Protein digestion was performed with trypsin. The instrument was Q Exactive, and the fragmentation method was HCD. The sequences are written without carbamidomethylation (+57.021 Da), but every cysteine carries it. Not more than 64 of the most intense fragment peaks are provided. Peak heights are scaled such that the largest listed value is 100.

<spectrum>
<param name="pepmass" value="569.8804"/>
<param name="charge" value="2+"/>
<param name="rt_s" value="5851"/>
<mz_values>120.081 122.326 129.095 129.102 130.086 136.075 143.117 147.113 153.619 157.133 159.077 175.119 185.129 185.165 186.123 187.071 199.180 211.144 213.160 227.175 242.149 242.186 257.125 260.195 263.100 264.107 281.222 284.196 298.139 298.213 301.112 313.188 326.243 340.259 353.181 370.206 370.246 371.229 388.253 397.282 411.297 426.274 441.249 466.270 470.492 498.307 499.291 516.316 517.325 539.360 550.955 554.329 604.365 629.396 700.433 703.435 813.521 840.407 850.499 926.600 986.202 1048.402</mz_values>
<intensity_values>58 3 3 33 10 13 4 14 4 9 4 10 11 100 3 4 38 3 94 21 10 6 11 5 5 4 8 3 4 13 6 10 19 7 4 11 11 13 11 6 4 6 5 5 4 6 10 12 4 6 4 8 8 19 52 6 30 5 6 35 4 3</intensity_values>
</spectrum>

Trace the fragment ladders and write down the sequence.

In neutral form, the 2+ precursor at m/z 569.8804 has a mass of 1137.746 Da.

The y series is read from the C-terminus and starts from water plus a proton (19.018):
y1 147.113: +128.095 = K
y2 260.195: +113.082 = L/I
y3 388.253: +128.058 = Q
y4 516.316: +128.063 = Q
y5 629.396: +113.080 = L/I
y6 700.433: +71.037 = A
y7 813.521: +113.088 = L/I
y8 926.600: +113.079 = L/I
From the end of the y ladder to the whole peptide (MH+): 212.15 = a mass that would fit L/I + V

Starting from a proton (1.007), the b series reads from the N-terminus:
b2 213.160: +212.153 = a mass that would fit L/I + V
b3 326.243: +113.083 = L/I

Putting the steps together: (212.153 Da)LLALQQLK. This is not a full sequence. L is written for L/I.

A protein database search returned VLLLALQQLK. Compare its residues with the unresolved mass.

212.153 = VL (calculated 212.152)
Whole peptide: calculated 1137.749 Da, measured 1137.746.

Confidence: 99%
Explained peaks: 147.113 is y1 | 260.195 is y2 | 388.253 is y3 | 516.316 is y4 | 629.396 is y5 | 700.433 is y6 | 813.521 is y7 | 926.600 is y8 | 213.160 is b2 | 326.243 is b3 | 129.102 is y1-18 | 130.086 is y1-17 | 242.186 is y2-18 | 370.246 is y3-18 | 371.229 is y3-17 | 499.291 is y4-17 | 185.165 is a2 | 157.133 is int LA-28 | 185.129 is int LA | 199.180 is int LL-28 | 227.175 is int LL | 242.149 is int LQ | 257.125 is int QQ | 298.213 is int LLA | 313.188 is int ALQ | 340.259 is int LLL | 370.206 is int LQQ | 411.297 is int LLLA | 426.274 is int LALQ